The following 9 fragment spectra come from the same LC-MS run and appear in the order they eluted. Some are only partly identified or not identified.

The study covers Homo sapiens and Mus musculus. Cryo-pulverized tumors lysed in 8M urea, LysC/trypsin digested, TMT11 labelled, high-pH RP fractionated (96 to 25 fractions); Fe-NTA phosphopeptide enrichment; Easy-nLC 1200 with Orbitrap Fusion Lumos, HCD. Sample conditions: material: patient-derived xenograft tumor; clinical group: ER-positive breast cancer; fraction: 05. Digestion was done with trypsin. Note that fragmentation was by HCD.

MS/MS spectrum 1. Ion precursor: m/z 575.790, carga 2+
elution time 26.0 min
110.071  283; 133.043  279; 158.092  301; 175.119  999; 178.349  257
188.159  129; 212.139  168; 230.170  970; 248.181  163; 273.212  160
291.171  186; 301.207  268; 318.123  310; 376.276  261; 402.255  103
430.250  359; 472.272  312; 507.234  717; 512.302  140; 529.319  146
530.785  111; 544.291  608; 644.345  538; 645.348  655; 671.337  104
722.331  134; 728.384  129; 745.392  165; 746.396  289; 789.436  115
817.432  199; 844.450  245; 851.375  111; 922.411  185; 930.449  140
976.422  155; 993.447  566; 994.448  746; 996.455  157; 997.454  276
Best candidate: [TMT6plex]-AEVDTAC[Carbamidomethyl]R
Confidence in the match: confident
Assignments:
110.071  283 [unknown]; 133.043  279 [immonium C(cam)]; 158.092  301 [y(1)-17]; 175.119  999 [y(1)]; 178.349  257 [unknown]
188.159  129 [unknown]; 212.139  168 [unknown]; 230.170  970 [cleaved tag]; 248.181  163 [unknown]; 273.212  160 [a(1)]
291.171  186 [unknown]; 301.207  268 [b(1)]; 318.123  310 [y(2)-17]; 376.276  261 [unknown]; 402.255  103 [a(2)]
430.250  359 [b(2)]; 472.272  312 [unknown]; 507.234  717 [y(4)]; 512.302  140 [unknown]; 529.319  146 [b(3)]
530.785  111 [unknown]; 544.291  608 [unknown]; 644.345  538 [b(4)]; 645.348  655 [unknown]; 671.337  104 [unknown]
722.331  134 [unknown]; 728.384  129 [unknown]; 745.392  165 [b(5)]; 746.396  289 [unknown]; 789.436  115 [unknown]
817.432  199 [unknown]; 844.450  245 [unknown]; 851.375  111 [unknown]; 922.411  185 [unknown]; 930.449  140 [unknown]
976.422  155 [unknown]; 993.447  566 [unknown]; 994.448  746 [unknown]; 996.455  157 [unknown]; 997.454  276 [unknown]

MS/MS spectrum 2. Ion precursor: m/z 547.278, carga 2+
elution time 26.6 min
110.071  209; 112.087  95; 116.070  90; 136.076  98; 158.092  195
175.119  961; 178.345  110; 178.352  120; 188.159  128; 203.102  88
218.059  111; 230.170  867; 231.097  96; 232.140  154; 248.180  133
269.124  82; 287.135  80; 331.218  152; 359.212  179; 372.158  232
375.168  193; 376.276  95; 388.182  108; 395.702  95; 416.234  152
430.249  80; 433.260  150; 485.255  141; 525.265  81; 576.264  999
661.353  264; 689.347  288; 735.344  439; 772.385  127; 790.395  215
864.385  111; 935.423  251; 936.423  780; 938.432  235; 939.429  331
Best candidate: [TMT6plex]-EGC[Carbamidomethyl]ITER
Confidence in the match: confident
Assignments:
110.071  209 [unknown]; 112.087  95 [immonium R-17]; 116.070  90 [unknown]; 136.076  98 [unknown]; 158.092  195 [y(1)-17]
175.119  961 [y(1)]; 178.345  110 [unknown]; 178.352  120 [unknown]; 188.159  128 [unknown]; 203.102  88 [internal TE-28]
218.059  111 [internal GC[Carbamidomethyl]]; 230.170  867 [cleaved tag]; 231.097  96 [internal TE]; 232.140  154 [unknown]; 248.180  133 [unknown]
269.124  82 [unknown]; 287.135  80 [y(2)-17]; 331.218  152 [a(1)]; 359.212  179 [b(1)]; 372.158  232 [unknown]
375.168  193 [internal C[Carbamidomethyl]IT]; 376.276  95 [unknown]; 388.182  108 [y(3)-17]; 395.702  95 [unknown]; 416.234  152 [b(2)]
430.249  80 [unknown]; 433.260  150 [unknown]; 485.255  141 [unknown]; 525.265  81 [unknown]; 576.264  999 [b(3)]
661.353  264 [a(4)]; 689.347  288 [b(4)]; 735.344  439 [y(6)]; 772.385  127 [b(5)-18]; 790.395  215 [b(5)]
864.385  111 [unknown]; 935.423  251 [unknown]; 936.423  780 [unknown]; 938.432  235 [unknown]; 939.429  331 [unknown]

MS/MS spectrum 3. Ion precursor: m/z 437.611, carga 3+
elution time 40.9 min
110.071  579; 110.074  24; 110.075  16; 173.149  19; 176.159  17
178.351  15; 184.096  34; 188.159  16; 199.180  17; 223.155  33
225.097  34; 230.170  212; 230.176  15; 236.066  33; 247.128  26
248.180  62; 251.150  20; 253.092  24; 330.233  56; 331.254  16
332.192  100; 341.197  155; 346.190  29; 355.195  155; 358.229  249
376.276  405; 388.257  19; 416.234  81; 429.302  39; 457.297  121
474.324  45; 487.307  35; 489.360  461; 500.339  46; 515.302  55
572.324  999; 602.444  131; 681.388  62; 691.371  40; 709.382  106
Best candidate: [TMT6plex]-QVDHLIK[TMT6plex]
Confidence in the match: confident
Assignments:
110.071  579 [immonium H]; 110.074  24 [unknown]; 110.075  16 [unknown]; 173.149  19 [unknown]; 176.159  17 [unknown]
178.351  15 [unknown]; 184.096  34 [unknown]; 188.159  16 [unknown]; 199.180  17 [unknown]; 223.155  33 [internal HL-28]
225.097  34 [internal DH-28]; 230.170  212 [cleaved tag]; 230.176  15 [unknown]; 236.066  33 [unknown]; 247.128  26 [unknown]
248.180  62 [unknown]; 251.150  20 [internal HL]; 253.092  24 [internal DH]; 330.233  56 [a(1)]; 331.254  16 [unknown]
332.192  100 [unknown]; 341.197  155 [unknown]; 346.190  29 [b(4)-18^2]; 355.195  155 [b(4)^2]; 358.229  249 [b(1)]
376.276  405 [y(1)]; 388.257  19 [unknown]; 416.234  81 [unknown]; 429.302  39 [a(2)]; 457.297  121 [b(2)]
474.324  45 [unknown]; 487.307  35 [unknown]; 489.360  461 [y(2)]; 500.339  46 [unknown]; 515.302  55 [unknown]
572.324  999 [b(3)]; 602.444  131 [y(3)]; 681.388  62 [a(4)]; 691.371  40 [b(4)-18]; 709.382  106 [b(4)]

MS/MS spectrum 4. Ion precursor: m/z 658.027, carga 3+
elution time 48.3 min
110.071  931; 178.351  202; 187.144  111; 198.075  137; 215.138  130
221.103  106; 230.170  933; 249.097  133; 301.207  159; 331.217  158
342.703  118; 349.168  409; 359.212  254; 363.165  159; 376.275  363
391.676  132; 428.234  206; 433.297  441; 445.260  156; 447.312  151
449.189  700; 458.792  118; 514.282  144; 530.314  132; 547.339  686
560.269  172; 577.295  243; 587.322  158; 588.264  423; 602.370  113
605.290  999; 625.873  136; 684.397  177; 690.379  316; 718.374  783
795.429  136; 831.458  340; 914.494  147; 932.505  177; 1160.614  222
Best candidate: [TMT6plex]-ASGC[Carbamidomethyl]LITLDQHNGK[TMT6plex]
Confidence in the match: leaning
Runners-up: [TMT6plex]-ASGC[Carbamidomethyl]LLTLDQHNGK[TMT6plex] [doubtful]
The I/L forms fit the peaks equally well.
Assignments, taking the likeliest candidate:
110.071  931 [immonium H]; 178.351  202 [unknown]; 187.144  111 [internal IT-28]; 198.075  137 [unknown]; 215.138  130 [internal IT]
221.103  106 [unknown]; 230.170  933 [cleaved tag]; 249.097  133 [unknown]; 301.207  159 [b(1)]; 331.217  158 [unknown]
342.703  118 [y(4)^2]; 349.168  409 [unknown]; 359.212  254 [unknown]; 363.165  159 [unknown]; 376.275  363 [y(1)]
391.676  132 [unknown]; 428.234  206 [unknown]; 433.297  441 [y(2)]; 445.260  156 [b(3)]; 447.312  151 [unknown]
449.189  700 [unknown]; 458.792  118 [unknown]; 514.282  144 [unknown]; 530.314  132 [y(3)-17]; 547.339  686 [y(3)]
560.269  172 [unknown]; 577.295  243 [a(4)]; 587.322  158 [unknown]; 588.264  423 [unknown]; 602.370  113 [unknown]
605.290  999 [b(4)]; 625.873  136 [unknown]; 684.397  177 [y(4)]; 690.379  316 [a(5)]; 718.374  783 [b(5)]
795.429  136 [y(5)-17]; 831.458  340 [b(6)]; 914.494  147 [b(7)-18]; 932.505  177 [b(7)]; 1160.614  222 [b(9)]

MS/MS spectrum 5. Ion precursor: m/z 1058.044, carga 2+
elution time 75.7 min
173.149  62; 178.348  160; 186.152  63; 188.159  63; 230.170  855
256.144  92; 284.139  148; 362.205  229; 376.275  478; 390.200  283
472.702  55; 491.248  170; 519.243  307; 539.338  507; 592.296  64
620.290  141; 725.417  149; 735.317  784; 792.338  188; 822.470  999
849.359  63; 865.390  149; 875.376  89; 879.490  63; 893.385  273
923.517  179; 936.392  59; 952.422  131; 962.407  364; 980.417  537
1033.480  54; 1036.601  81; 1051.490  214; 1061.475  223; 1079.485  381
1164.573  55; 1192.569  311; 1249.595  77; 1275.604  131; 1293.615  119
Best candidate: [TMT6plex]-C[Carbamidomethyl]ETDGTSVLTPWYK[TMT6plex]
Confidence in the match: confident
Assignments:
173.149  62 [unknown]; 178.348  160 [unknown]; 186.152  63 [unknown]; 188.159  63 [unknown]; 230.170  855 [cleaved tag]
256.144  92 [internal PW-28]; 284.139  148 [internal PW]; 362.205  229 [a(1)]; 376.275  478 [y(1)]; 390.200  283 [b(1)]
472.702  55 [unknown]; 491.248  170 [a(2)]; 519.243  307 [b(2)]; 539.338  507 [y(2)]; 592.296  64 [a(3)]
620.290  141 [b(3)]; 725.417  149 [y(3)]; 735.317  784 [b(4)]; 792.338  188 [b(5)]; 822.470  999 [y(4)]
849.359  63 [unknown]; 865.390  149 [a(6)]; 875.376  89 [b(6)-18]; 879.490  63 [unknown]; 893.385  273 [b(6)]
923.517  179 [y(5)]; 936.392  59 [unknown]; 952.422  131 [a(7)]; 962.407  364 [b(7)-18]; 980.417  537 [b(7)]
1033.480  54 [unknown]; 1036.601  81 [y(6)]; 1051.490  214 [a(8)]; 1061.475  223 [b(8)-18]; 1079.485  381 [b(8)]
1164.573  55 [a(9)]; 1192.569  311 [b(9)]; 1249.595  77 [unknown]; 1275.604  131 [b(10)-18]; 1293.615  119 [b(10)]

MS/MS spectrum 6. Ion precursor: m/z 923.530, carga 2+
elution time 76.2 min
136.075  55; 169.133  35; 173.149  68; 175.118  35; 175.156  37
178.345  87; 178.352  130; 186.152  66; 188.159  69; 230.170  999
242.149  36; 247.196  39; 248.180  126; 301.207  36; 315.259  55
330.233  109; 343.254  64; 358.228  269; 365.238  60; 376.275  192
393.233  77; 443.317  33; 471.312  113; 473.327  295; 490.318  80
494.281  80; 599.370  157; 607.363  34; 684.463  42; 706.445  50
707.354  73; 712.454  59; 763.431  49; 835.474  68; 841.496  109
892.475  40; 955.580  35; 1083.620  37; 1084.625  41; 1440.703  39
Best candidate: [TMT6plex]-QIQLELEC[Carbamidomethyl]INK[TMT6plex]
Confidence in the match: confident
Assignments:
136.075  55 [unknown]; 169.133  35 [unknown]; 173.149  68 [unknown]; 175.118  35 [unknown]; 175.156  37 [unknown]
178.345  87 [unknown]; 178.352  130 [unknown]; 186.152  66 [unknown]; 188.159  69 [unknown]; 230.170  999 [cleaved tag]
242.149  36 [unknown]; 247.196  39 [unknown]; 248.180  126 [unknown]; 301.207  36 [unknown]; 315.259  55 [unknown]
330.233  109 [a(1)]; 343.254  64 [unknown]; 358.228  269 [b(1)]; 365.238  60 [unknown]; 376.275  192 [y(1)]
393.233  77 [unknown]; 443.317  33 [a(2)]; 471.312  113 [b(2)]; 473.327  295 [unknown]; 490.318  80 [y(2)]
494.281  80 [y(6)-18^2]; 599.370  157 [b(3)]; 607.363  34 [unknown]; 684.463  42 [a(4)]; 706.445  50 [unknown]
707.354  73 [unknown]; 712.454  59 [b(4)]; 763.431  49 [y(4)]; 835.474  68 [unknown]; 841.496  109 [b(5)]
892.475  40 [y(5)]; 955.580  35 [unknown]; 1083.620  37 [b(7)]; 1084.625  41 [b(7) isotope]; 1440.703  39 [unknown]

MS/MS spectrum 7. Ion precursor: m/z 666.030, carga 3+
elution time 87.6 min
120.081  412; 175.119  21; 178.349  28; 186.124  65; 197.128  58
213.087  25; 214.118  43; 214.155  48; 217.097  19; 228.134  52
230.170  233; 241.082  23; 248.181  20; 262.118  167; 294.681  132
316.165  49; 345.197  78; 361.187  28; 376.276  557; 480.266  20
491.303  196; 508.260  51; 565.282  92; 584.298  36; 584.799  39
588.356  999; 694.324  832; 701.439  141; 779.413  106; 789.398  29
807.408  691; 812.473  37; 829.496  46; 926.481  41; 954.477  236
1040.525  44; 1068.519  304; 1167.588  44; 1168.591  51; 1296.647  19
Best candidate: [TMT6plex]-DYGEIFNVQLPDK[TMT6plex]
Confidence in the match: confident
Assignments:
120.081  412 [immonium F]; 175.119  21 [unknown]; 178.349  28 [unknown]; 186.124  65 [internal NV-28]; 197.128  58 [unknown]
213.087  25 [internal PD]; 214.118  43 [internal NV]; 214.155  48 [unknown]; 217.097  19 [unknown]; 228.134  52 [internal VQ]
230.170  233 [cleaved tag]; 241.082  23 [unknown]; 248.181  20 [unknown]; 262.118  167 [internal FN]; 294.681  132 [y(3)^2]
316.165  49 [unknown]; 345.197  78 [b(1)]; 361.187  28 [internal FNV]; 376.276  557 [y(1)]; 480.266  20 [a(2)]
491.303  196 [y(2)]; 508.260  51 [b(2)]; 565.282  92 [b(3)]; 584.298  36 [unknown]; 584.799  39 [unknown]
588.356  999 [y(3)]; 694.324  832 [b(4)]; 701.439  141 [y(4)]; 779.413  106 [a(5)]; 789.398  29 [b(5)-18]
807.408  691 [b(5)]; 812.473  37 [y(5)-17]; 829.496  46 [y(5)]; 926.481  41 [a(6)]; 954.477  236 [b(6)]
1040.525  44 [a(7)]; 1068.519  304 [b(7)]; 1167.588  44 [b(8)]; 1168.591  51 [b(8) isotope]; 1296.647  19 [unknown]

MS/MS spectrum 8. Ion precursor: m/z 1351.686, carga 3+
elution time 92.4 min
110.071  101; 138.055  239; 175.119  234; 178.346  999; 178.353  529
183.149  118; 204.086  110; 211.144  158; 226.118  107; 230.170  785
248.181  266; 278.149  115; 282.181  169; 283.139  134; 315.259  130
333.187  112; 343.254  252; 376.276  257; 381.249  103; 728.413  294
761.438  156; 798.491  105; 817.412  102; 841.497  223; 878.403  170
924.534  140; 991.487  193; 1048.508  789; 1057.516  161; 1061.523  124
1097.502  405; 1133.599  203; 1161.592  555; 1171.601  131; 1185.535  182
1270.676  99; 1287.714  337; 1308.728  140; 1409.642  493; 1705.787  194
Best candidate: [TMT6plex]-ENSGSSSIGIP[Oxidation]IAVPTPSPPTIGPAAPGSAPGSQYGTMTR
Confidence in the match: doubtful
Runners-up: [TMT6plex]-ENSGSSSIGIPIAVP[Oxidation]TPSPPTIGPAAPGSAPGSQYGTMTR [doubtful]; [TMT6plex]-ENSGSSSIGIPIAVPTP[Oxidation]SPPTIGPAAPGSAPGSQYGTMTR [doubtful]
Same sequence; the site is what is uncertain.
Assignments, taking the likeliest candidate:
110.071  101 [unknown]; 138.055  239 [unknown]; 175.119  234 [y(1)]; 178.346  999 [unknown]; 178.353  529 [unknown]
183.149  118 [unknown]; 204.086  110 [unknown]; 211.144  158 [unknown]; 226.118  107 [internal GPA]; 230.170  785 [cleaved tag]
248.181  266 [unknown]; 278.149  115 [unknown]; 282.181  169 [unknown]; 283.139  134 [y(5)^2]; 315.259  130 [unknown]
333.187  112 [unknown]; 343.254  252 [unknown]; 376.276  257 [unknown]; 381.249  103 [internal IAVP]; 728.413  294 [unknown]
761.438  156 [unknown]; 798.491  105 [unknown]; 817.412  102 [unknown]; 841.497  223 [unknown]; 878.403  170 [b(7)]
924.534  140 [unknown]; 991.487  193 [b(8)]; 1048.508  789 [b(9)]; 1057.516  161 [y(22)^2]; 1061.523  124 [unknown]
1097.502  405 [y(10)]; 1133.599  203 [a(10)]; 1161.592  555 [b(10)]; 1171.601  131 [unknown]; 1185.535  182 [unknown]
1270.676  99 [unknown]; 1287.714  337 [unknown]; 1308.728  140 [unknown]; 1409.642  493 [y(14)]; 1705.787  194 [y(18)]

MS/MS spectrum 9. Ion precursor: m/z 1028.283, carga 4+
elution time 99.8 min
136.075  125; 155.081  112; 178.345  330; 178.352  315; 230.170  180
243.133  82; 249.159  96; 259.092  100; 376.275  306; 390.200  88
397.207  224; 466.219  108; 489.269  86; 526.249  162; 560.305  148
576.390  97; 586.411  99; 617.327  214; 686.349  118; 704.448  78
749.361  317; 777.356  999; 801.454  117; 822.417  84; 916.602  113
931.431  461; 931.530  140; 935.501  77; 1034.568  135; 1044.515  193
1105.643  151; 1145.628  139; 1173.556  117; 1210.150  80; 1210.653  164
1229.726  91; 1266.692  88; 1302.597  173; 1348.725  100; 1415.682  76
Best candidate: [TMT6plex]-C[Carbamidomethyl]VAGC[Carbamidomethyl]PGLEELYLESNNIFISERPTDVLQTVK[TMT6plex]
Confidence in the match: confident
Assignments:
136.075  125 [immonium Y]; 155.081  112 [internal PG]; 178.345  330 [unknown]; 178.352  315 [unknown]; 230.170  180 [cleaved tag]
243.133  82 [internal LE]; 249.159  96 [unknown]; 259.092  100 [internal EE]; 376.275  306 [y(1)]; 390.200  88 [b(1)]
397.207  224 [internal PGLE]; 466.219  108 [unknown]; 489.269  86 [b(2)]; 526.249  162 [internal PGLEE]; 560.305  148 [b(3)]
576.390  97 [y(3)]; 586.411  99 [unknown]; 617.327  214 [b(4)]; 686.349  118 [unknown]; 704.448  78 [y(4)]
749.361  317 [a(5)]; 777.356  999 [b(5)]; 801.454  117 [y(12)^2]; 822.417  84 [unknown]; 916.602  113 [y(6)]
931.431  461 [b(7)]; 931.530  140 [y(14)^2]; 935.501  77 [unknown]; 1034.568  135 [unknown]; 1044.515  193 [b(8)]
1105.643  151 [unknown]; 1145.628  139 [y(18)^2]; 1173.556  117 [b(9)]; 1210.150  80 [y(19)^2]; 1210.653  164 [y(19)^2 isotope]
1229.726  91 [y(9)]; 1266.692  88 [y(20)^2]; 1302.597  173 [b(10)]; 1348.725  100 [unknown]; 1415.682  76 [b(11)]
Probable co-eluting peptide: [TMT6plex]-ESVNYLVSQQNM[Oxidation]LLIPTSFSPLK[TMT6plex] [z=3] - 586.41: y(3), 822.42: b(5), 935.50: b(6), 1034.57: b(7), 1105.64: y(8)